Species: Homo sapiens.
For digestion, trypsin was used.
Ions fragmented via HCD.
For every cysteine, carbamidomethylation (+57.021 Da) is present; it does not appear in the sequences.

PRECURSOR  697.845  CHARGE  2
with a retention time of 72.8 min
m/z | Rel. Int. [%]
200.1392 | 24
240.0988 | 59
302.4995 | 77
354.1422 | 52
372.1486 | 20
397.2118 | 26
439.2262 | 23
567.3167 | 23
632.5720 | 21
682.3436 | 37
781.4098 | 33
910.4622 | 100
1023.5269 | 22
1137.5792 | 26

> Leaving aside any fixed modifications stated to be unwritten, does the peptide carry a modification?
No, none to report.

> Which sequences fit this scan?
{"EQNIEVDGLSYK": "firm"}

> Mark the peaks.
240.0988 is b2-H2O; 354.1422 is b3-H2O; 372.1486 is b3; 397.2118 is y3; 567.3167 is y5; 682.3436 is y6; 781.4098 is y7; 910.4622 is y8; 1023.5269 is y9; 1137.5792 is y10

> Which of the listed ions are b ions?
b3.

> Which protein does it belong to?
Netrin receptor DCC (DCC, P43146), residues 573 to 584.

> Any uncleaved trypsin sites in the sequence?
Missed cleavages: none.